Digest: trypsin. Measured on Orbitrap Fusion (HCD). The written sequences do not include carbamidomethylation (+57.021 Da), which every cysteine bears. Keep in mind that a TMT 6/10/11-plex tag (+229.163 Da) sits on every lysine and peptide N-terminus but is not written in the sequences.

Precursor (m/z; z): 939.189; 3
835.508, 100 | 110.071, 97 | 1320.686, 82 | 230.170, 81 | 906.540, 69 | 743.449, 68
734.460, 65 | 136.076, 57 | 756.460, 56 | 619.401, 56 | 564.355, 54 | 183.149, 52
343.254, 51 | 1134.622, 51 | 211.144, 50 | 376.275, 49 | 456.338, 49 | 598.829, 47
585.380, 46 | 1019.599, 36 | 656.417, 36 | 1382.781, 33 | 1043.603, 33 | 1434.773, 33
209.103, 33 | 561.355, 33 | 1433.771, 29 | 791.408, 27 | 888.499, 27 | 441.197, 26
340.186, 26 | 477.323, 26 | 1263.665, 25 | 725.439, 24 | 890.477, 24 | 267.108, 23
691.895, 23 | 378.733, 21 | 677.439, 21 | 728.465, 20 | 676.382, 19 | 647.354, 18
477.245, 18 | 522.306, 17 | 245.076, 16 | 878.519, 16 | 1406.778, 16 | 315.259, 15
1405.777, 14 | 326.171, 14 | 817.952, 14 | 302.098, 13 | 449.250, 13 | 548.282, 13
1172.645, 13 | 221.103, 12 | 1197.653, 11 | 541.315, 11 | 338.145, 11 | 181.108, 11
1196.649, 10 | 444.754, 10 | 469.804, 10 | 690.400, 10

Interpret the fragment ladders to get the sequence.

The uncharged mass of the precursor at m/z 939.189 (3+) is 2814.545 Da.

For the y series, read from the C-terminus and start from water plus a proton (19.018):
y1 376.275: +357.257 = K(+229.16)
y2 477.323: +101.048 = T
y3 564.355: +87.032 = S
y4 677.439: +113.084 = L/I
y5 734.460: +57.021 = G
y6 835.508: +101.048 = T
y7 906.540: +71.032 = A
y8 1043.603: +137.063 = H
y9 1172.645: +129.042 = E
y11 1382.781: +210.136 = a gap that fits L/I + P (order open)
What remains between the final y ion and the whole peptide (MH+)? 1432.77 = a stretch that the mass alone does not identify

Series: b; read from: N-terminus; start: a proton (1.007):
b1 343.254: +342.247 = L/I with the terminal +229.16
b2 456.338: +113.084 = L/I
b3 585.380: +129.042 = E
b4 656.417: +71.037 = A
b5 743.449: +87.032 = S
b7 1019.599: +276.150 = a gap that fits L/I + Y (order open)
b8 1134.622: +115.023 = D
b9 1263.665: +129.043 = E
b10 1320.686: +57.021 = G
b11 1433.771: +113.085 = L/I

So far the sequence reads LLEAS[276.150]DEGL[210.136]EHATGLSTK, with masses in place of the unread parts. Mass does not tell L from I, so L stands for either.

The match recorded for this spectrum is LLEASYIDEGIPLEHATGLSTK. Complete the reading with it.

276.150 = YI (calculated 276.147)
210.136 = PL (calculated 210.137)
Peptide mass: 2814.542 Da (calculated).

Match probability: 99%
Interpreted peaks: H immonium 110.071, Y immonium 136.076, int HA-CO 181.108, int IP-CO 183.149, int HA 209.103, int IP 211.144, tag ion 230.170, int DE 245.076, int EH 267.108, int DEG 302.098, a1 315.259, int EHA 338.145, int PLE 340.186, b1 343.254, y1 376.275, b2 456.338, int PLEH 477.245, y2 477.323, y8^2 522.306, int PLEHA 548.282, y3 564.355, b3 585.380, b4 656.417, y4 677.439, y11^2 691.895, b5-H2O 725.439, y5 734.460, b5 743.449, y6 835.508, b6-H2O 888.499, y15-NH3^2 890.477, y7 906.540, b7 1019.599, y8 1043.603, b8 1134.622, y9 1172.645, b9 1263.665, b10 1320.686, y11 1382.781, a11 1405.777, a11 13C 1406.778, b11 1433.771, b11 13C 1434.773